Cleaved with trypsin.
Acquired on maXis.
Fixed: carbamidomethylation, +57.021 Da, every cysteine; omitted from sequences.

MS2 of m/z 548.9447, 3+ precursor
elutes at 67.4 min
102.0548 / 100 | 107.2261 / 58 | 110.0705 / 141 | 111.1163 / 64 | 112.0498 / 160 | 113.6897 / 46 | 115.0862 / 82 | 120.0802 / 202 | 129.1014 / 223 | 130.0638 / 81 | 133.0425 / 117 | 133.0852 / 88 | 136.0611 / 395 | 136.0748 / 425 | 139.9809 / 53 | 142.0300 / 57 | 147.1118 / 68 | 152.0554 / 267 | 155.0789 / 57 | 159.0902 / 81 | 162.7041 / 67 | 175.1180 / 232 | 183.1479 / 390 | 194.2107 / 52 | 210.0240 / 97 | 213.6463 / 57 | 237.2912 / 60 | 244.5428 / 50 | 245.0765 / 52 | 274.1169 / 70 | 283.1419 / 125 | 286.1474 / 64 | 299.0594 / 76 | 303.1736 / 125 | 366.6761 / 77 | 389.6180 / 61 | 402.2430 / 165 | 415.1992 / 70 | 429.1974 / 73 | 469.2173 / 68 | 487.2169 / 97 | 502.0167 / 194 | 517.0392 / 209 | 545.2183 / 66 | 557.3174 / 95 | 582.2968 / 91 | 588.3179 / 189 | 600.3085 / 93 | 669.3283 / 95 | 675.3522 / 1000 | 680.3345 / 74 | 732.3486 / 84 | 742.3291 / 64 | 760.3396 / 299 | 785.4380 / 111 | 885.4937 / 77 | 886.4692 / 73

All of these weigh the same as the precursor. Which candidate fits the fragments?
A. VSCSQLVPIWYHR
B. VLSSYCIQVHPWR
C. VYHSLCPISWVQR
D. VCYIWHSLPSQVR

C
b and y ions matched: 1 for A, 1 for B, 9 for C and 2 for D.

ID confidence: 99%
Peak annotations:
mz,ion
175.12,y1
303.17,y2
402.24,y3
588.32,y4
675.35,y5
885.49,y7
600.31,b5
760.34,b6
429.20,b7 2+
286.15,y2-NH3
469.22,b4-H2O
582.30,b5-H2O
742.33,b6-H2O
732.35,a6
274.12,int. SW
110.07,imm. H
133.04,imm. C(cam)
136.07,imm. Y
159.09,imm. W